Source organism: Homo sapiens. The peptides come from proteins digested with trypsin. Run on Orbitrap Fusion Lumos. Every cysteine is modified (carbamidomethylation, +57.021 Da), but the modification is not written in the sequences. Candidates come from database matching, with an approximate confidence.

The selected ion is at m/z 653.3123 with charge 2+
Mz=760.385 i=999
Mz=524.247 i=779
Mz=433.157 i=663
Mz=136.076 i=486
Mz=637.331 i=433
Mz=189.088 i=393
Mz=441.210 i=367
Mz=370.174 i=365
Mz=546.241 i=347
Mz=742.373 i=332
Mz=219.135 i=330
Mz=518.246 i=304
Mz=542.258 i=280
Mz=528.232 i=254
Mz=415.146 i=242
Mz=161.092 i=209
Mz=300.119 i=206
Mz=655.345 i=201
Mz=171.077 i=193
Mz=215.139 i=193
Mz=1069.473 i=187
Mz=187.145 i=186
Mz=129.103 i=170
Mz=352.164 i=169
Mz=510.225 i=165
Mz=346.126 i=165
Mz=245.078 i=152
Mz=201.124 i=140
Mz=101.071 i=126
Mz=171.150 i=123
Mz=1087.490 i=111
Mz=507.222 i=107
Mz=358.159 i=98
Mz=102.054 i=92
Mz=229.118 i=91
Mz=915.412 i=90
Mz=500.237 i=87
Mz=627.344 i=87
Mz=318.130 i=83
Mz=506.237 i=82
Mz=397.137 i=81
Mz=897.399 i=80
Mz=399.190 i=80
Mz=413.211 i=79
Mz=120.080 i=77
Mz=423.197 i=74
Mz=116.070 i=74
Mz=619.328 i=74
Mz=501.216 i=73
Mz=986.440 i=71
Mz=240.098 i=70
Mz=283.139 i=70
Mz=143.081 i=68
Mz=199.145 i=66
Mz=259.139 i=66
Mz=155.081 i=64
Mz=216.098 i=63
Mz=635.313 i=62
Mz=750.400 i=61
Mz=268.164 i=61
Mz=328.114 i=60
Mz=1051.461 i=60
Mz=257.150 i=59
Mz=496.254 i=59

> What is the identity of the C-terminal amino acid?
Serine, i.e. S.

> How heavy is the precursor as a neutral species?
The neutral mass is 1304.610 Da, from (m/z − 1.00728) × 2.

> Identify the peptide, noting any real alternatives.
1. STEDLPGSQATLS (prob. 0.99)

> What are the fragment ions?
  760.385 y8
  433.157 b4
  189.088 b2
  441.210 internal-PGSQA
  370.174 internal-PGSQ
  546.241 b5
  742.373 y8-H2O
  219.135 y2
  518.246 a5
  542.258 internal-PGSQAT
  528.232 b5-H2O
  415.146 b4-H2O
  161.092 a2
  300.119 b3-H2O
  171.077 b2-H2O
  215.139 internal-TL
  1069.473 b11-H2O
  187.145 internal-TL-CO
  346.126 internal-TED
  245.078 internal-ED
  201.124 y2-H2O
  101.071 imm. Q
  1087.490 b11
  358.159 internal-EDL
  102.054 imm. E
  229.118 internal-DL
  915.412 b9
  318.130 b3
  897.399 b9-H2O
  986.440 b10
  155.081 internal-PG
  216.098 internal-SQ
  268.164 internal-LPG
  328.114 internal-TED-H2O

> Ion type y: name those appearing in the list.
y2 and y8.

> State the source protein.
Protein MENT (MENT, Q9BUN1), residues 161 to 173.

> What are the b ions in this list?
b2, b3, b4, b5, b9, b10 and b11.